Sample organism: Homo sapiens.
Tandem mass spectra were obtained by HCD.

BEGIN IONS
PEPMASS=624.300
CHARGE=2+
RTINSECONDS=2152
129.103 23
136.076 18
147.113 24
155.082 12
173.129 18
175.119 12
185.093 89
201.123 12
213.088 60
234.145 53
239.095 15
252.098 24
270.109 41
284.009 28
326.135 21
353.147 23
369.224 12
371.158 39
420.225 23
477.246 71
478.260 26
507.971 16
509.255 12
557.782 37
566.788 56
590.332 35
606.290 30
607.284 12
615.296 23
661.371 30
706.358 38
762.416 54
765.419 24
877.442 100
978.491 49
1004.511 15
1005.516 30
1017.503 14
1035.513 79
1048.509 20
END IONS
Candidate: DPGTDTALGWSK
P(correct): 0.99
Modifications: none | Calculated mass: 1246.5830 Da | Share of listed intensity explained: 74% | Source protein: Oncostatin-M-specific receptor subunit beta (OSMR, Q99650) | Residues: 258-269
Ion assignments: y1 147.113, y2 234.145, y3 420.225, y4 477.246, y5 590.332, y6 661.371, y7 762.416, y8 877.442, y9 978.491, y10 1035.513, y11^2+ 566.788, b2 213.088, b3 270.109, b4 371.158, y1-H2O 129.103, y10-H2O 1017.503, y10-H2O^2+ 509.255, y11-H2O^2+ 557.782, b3-H2O 252.098, b4-H2O 353.147, a2 185.093, precursor-H2O^2+ 615.296, int. PG 155.082